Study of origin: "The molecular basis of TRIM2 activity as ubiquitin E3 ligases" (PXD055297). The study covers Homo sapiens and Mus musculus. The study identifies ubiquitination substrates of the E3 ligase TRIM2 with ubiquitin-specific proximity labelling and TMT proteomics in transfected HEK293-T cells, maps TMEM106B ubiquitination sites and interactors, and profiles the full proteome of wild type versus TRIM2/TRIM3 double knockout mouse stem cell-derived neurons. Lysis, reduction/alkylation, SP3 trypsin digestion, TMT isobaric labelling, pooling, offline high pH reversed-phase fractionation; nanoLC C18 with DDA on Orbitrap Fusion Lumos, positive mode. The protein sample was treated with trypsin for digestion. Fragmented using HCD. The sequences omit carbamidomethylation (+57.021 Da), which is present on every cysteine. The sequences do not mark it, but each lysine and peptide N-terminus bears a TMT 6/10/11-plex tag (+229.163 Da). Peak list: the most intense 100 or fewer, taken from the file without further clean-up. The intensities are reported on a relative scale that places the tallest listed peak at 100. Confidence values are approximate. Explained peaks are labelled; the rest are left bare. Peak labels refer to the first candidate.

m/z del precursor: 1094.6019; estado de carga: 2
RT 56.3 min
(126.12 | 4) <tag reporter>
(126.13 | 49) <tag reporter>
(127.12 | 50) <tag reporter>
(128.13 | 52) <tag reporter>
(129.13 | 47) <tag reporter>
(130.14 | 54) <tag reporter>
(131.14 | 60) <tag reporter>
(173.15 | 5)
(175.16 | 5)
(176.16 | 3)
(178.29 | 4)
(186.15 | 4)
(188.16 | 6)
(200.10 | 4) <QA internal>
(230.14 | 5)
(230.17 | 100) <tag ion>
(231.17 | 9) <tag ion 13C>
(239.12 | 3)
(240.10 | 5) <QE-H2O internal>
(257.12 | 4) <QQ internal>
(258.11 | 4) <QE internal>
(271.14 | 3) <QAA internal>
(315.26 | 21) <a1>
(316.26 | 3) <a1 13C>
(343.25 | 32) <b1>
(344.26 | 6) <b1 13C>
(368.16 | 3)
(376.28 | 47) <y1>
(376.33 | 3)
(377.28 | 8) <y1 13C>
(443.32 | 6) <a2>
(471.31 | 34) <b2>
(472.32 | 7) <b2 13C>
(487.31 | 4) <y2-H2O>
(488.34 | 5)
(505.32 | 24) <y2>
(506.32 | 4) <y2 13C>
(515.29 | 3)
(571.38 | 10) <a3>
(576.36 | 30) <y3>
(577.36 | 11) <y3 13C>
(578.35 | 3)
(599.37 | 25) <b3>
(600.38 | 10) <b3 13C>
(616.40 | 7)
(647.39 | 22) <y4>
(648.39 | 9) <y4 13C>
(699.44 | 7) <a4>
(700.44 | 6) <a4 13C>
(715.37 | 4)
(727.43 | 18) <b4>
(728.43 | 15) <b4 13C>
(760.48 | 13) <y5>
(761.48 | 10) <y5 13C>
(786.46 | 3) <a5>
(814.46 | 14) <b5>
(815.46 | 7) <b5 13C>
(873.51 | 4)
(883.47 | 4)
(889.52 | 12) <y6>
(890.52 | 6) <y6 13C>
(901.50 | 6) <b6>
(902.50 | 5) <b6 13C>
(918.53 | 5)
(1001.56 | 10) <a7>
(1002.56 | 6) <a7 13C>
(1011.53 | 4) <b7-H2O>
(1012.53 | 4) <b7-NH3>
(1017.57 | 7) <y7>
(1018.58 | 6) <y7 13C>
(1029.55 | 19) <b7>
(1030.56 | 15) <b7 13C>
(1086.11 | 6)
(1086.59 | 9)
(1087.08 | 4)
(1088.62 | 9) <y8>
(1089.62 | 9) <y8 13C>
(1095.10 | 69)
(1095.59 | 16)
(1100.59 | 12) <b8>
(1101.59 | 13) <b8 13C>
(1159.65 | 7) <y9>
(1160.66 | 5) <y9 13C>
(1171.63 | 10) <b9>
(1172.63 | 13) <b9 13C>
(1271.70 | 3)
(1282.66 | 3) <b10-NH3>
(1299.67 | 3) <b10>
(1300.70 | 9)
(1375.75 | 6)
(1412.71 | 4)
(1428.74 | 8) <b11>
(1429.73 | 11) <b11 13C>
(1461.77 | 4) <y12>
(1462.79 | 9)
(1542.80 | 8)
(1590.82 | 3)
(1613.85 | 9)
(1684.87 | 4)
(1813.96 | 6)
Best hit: LQQQSSQAAQELAAEK
Chance of being right: 99%
Mods: only the fixed ones
Protein match: Early endosome antigen 1 (Eea1, Q8BL66)
Species: Mus musculus
Observed mass: 2187.189 Da
Residues whose order the peaks leave open: none